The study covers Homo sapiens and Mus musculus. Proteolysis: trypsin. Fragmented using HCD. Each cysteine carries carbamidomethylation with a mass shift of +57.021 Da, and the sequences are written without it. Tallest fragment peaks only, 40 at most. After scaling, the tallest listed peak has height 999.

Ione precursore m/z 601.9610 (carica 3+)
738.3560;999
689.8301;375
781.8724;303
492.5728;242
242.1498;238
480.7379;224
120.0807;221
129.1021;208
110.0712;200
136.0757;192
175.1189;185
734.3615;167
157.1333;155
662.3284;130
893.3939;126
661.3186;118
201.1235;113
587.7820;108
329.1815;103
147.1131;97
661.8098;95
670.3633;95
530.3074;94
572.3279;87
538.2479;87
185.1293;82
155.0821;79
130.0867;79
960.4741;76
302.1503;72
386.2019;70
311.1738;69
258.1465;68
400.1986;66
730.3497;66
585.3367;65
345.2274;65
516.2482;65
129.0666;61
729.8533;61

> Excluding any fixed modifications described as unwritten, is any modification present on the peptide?
No reportable modification.

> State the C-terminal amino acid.
Residue: arginine (R).

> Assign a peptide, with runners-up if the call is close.
AGLSPGFVDMGAEPGRSR, probability 0.90

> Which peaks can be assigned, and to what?
120.0807 → immonium F
129.0666 → b_2
155.0821 → int(PG)
175.1189 → y_1
201.1235 → int(LS)
242.1498 → b_3
258.1465 → int(GLS)
302.1503 → int(PGF)
311.1738 → b_4-18
329.1815 → b_4
480.7379 → y_9^2
516.2482 → int(PGFVD)
538.2479 → y_10^2
572.3279 → y_5
587.7820 → y_11^2
661.3186 → y_12^2
689.8301 → y_13^2
738.3560 → y_14^2
781.8724 → y_15^2
960.4741 → y_9

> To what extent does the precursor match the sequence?
m/z calculated: 601.9651. Resulting error: -6.8 ppm.

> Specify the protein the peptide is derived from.
Lysophospholipid acyltransferase LPCAT4 (Lpcat4, Q6NVG1, Mus musculus), residues 336 to 353.